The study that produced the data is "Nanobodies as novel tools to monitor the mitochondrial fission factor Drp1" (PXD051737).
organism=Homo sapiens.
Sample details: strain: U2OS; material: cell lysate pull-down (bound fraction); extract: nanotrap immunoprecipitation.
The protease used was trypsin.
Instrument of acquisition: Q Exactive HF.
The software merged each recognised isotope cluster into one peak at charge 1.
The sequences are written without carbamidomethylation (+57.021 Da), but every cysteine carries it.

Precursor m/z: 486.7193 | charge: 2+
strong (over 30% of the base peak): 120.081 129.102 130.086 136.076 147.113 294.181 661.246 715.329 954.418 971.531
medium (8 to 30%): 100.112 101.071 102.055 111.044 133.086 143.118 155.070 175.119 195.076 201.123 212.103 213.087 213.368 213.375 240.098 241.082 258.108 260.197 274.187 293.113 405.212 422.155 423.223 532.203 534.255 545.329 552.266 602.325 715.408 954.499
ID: QEYEEFK - 99%
PTMs: none
Calculated monoisotopic mass: 971.4236 Da
Mass error: +0.4 ppm
Share of listed intensity explained: 62%
Protein match: Kinesin-like protein KIF15 (KIF15, Q9NS87)
Protein positions: 600-606
Organism: Homo sapiens
What each peak is:
101.071,a1
102.055,Imm-E
120.081,Imm-F
129.102,y1-H2O
130.086,y1-NH3
136.076,Imm-Y
147.113,y1
240.098,b2-H2O
241.082,b2-NH3
258.108,b2
293.113,int(EY)
294.181,y2
405.212,y3-H2O
422.155,int(EYE)
423.223,y3
532.203,b4-H2O
534.255,y4-H2O
552.266,y4
661.246,b5-H2O
715.329,y5